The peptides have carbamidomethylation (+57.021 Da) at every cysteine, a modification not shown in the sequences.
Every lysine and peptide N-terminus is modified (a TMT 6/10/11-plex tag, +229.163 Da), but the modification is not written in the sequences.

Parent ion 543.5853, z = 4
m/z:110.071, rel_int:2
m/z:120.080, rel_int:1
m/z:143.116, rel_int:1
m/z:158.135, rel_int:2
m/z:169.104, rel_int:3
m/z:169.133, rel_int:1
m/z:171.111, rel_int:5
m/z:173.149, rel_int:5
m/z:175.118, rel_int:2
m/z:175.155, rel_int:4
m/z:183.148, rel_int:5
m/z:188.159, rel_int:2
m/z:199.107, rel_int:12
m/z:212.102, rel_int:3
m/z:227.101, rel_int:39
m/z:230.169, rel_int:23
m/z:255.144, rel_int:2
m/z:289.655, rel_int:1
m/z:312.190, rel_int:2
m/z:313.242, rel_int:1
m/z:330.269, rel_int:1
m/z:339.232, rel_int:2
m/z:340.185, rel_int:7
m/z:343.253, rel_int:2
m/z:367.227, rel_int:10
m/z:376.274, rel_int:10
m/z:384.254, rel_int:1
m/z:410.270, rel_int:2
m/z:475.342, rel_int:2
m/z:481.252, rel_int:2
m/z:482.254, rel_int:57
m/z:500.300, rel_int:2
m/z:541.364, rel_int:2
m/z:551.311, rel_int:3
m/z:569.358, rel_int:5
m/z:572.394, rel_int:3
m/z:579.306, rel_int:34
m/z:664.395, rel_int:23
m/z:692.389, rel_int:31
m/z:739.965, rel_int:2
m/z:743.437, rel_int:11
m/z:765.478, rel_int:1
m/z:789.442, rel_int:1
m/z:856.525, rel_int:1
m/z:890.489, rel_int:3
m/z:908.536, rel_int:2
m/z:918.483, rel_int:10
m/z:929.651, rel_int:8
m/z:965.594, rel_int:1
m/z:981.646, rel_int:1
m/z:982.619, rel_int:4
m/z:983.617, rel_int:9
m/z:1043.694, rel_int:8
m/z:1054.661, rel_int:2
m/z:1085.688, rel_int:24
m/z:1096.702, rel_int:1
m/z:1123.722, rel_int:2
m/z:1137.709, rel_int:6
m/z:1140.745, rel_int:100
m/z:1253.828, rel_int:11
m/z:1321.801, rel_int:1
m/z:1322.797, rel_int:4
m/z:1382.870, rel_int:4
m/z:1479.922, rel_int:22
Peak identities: imm H at 110.07 | int. PE-CO at 199.11 | int. PN at 212.10 | int. PE at 227.10 | whole tag at 230.17 | a1 at 339.23 | int. LPE at 340.19 | b1 at 367.23 | y1 at 376.27 | y2 at 475.34 | b2 at 482.25 | a3 at 551.31 | int. PNK at 569.36 | y3 at 572.39 | b3 at 579.31 | a4 at 664.40 | b4 at 692.39 | int. PNKPV at 765.48 | b5 at 789.44 | a6 at 890.49 | int. PEIPNK at 908.54 | b6 at 918.48 | y4 at 929.65 | y5 at 1043.69 | y6-NH3 at 1123.72 | y6 at 1140.75 | y7 at 1253.83 | y8 at 1382.87 | y9 at 1479.92
Proposed peptide: HDPLPEIPNKPVK
Posterior probability: 99%
Other candidates: none close
Molecular formula: C92[13C]12H170N21[15N]3O25 | Calculated monoisotopic mass: 2170.3083 Da | Precursor error: +1.8 ppm | Cleavages seen: 12 of 12 | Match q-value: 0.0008 | Species: Nematostella vectensis

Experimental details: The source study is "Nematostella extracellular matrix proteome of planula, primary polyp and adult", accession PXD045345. Sampled organism(s): Nematostella vectensis. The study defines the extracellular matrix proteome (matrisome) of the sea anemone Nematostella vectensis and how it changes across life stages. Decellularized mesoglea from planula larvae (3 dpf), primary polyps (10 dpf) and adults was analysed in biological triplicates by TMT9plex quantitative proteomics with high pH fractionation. The sample: material: decellularized mesoglea (extracellular matrix). The sample was digested using trypsin. Data were collected on Q Exactive.